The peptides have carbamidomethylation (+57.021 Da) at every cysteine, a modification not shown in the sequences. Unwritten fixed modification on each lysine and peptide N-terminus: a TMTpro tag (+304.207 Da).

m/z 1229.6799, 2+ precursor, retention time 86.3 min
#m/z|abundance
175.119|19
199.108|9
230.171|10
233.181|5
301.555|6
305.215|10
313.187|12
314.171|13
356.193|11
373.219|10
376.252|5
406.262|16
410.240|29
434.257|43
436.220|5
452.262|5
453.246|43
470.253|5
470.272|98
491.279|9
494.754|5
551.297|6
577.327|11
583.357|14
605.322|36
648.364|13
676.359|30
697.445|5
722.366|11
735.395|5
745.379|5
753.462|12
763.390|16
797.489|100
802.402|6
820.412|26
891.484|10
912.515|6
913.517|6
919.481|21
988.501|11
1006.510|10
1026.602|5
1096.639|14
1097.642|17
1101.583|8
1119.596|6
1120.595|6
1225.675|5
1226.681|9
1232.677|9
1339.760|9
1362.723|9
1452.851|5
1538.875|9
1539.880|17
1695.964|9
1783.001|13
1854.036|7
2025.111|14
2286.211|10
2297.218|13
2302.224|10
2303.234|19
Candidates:
  EGNASGVSLLEALDTILPPTR isolated at M+1, 0.90
Chemical formula: C101[13C]7H182N26[15N]2O36; Stretches of unproven order: A12-L13, T15-I16, P19-T20
Explained peaks:
y1: 175.119
internal PT: 199.108
cleaved tag: 305.215
internal LEA: 314.171
y3-NH3: 356.193
y3: 373.219
a1: 406.262
b1: 434.257
y4-H2O: 452.262
y4-NH3: 453.246
y4: 470.272
b2: 491.279
a3: 577.327
y5: 583.357
b3: 605.322
a4: 648.364
b4: 676.359
a5: 735.395
b5-H2O: 745.379
b5: 763.390
y7: 797.489
b6-H2O: 802.402
b6: 820.412
a7: 891.484
y8: 912.515
y8 13C: 913.517
b7: 919.481
b8-H2O: 988.501
b8: 1006.510
y10: 1096.639
y10 13C: 1097.642
b9-H2O: 1101.583
b9: 1119.596
b9 13C: 1120.595
y11: 1225.675
y11 13C: 1226.681
b10: 1232.677
y14: 1538.875
y14 13C: 1539.880

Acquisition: Organism(s): Rattus norvegicus. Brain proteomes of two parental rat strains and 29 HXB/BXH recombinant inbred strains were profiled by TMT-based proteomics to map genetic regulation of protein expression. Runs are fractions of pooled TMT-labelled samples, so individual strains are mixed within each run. Recorded for this sample: material: whole brain. Digestion protease: trypsin. Mass spectrometer: Orbitrap Fusion. Fragmentation method: HCD.